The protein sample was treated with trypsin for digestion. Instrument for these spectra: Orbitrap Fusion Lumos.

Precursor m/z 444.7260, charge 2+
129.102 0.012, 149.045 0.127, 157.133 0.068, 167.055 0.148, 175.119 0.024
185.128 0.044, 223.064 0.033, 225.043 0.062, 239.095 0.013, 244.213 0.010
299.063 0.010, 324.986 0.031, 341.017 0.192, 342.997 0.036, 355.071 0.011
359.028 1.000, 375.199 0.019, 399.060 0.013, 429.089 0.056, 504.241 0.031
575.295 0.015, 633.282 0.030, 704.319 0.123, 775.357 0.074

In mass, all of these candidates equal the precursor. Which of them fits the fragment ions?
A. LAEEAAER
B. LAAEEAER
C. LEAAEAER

Answer: B
Per candidate, the matched b and y ions number 5 for A, 7 for B and 4 for C.

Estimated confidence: very high
Peak annotations: y1 = 175.119, y3 = 375.199, y4 = 504.241, y5 = 633.282, y6 = 704.319, y7 = 775.357, b2 = 185.128, a2 = 157.133